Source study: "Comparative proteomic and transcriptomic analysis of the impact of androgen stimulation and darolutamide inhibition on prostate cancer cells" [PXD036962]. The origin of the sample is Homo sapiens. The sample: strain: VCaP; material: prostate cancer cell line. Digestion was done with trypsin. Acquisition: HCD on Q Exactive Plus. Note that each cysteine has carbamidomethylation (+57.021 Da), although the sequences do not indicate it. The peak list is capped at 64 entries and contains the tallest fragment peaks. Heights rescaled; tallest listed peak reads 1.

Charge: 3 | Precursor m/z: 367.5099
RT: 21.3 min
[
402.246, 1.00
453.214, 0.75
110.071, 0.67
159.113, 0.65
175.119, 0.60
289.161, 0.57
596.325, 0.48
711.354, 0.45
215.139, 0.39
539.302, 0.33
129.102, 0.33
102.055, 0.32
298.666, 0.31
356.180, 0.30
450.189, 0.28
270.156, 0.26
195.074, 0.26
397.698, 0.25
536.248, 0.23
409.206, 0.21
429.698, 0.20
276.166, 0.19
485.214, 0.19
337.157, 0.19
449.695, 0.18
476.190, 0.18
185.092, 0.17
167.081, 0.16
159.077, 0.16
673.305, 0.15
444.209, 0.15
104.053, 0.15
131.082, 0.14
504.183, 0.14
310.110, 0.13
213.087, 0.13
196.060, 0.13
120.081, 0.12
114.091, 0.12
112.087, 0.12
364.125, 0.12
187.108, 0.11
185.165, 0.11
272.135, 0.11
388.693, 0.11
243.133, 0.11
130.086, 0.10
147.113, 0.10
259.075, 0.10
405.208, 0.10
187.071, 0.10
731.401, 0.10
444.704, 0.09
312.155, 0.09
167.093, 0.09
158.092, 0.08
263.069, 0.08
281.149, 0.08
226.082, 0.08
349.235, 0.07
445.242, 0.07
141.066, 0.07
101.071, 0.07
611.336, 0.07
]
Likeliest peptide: LEM[+15.9949]DGHLNR (confidence 99%)
Modifications: oxidation on M3
Molecular formula: C44H73N15O16S
Theoretical neutral mass: 1099.5080 Da
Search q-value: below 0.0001
Taxon: Homo sapiens
Fragment assignments: imm. E = 102.06 | imm. M = 104.05 | imm. H = 110.07 | imm. R-17 = 112.09 | y1-17 = 158.09 | y1 = 175.12 | a2 = 215.14 | b2 = 243.13 | int M[+15.9949]D = 263.07 | y4^2 = 270.16 | y2-17 = 272.14 | y2 = 289.16 | y5^2 = 298.67 | y6^2 = 356.18 | y7-64^2 = 397.70 | y3 = 402.25 | y7^2 = 429.70 | y8-18^2 = 485.21 | y4 = 539.30 | y5 = 596.33 | y6 = 711.35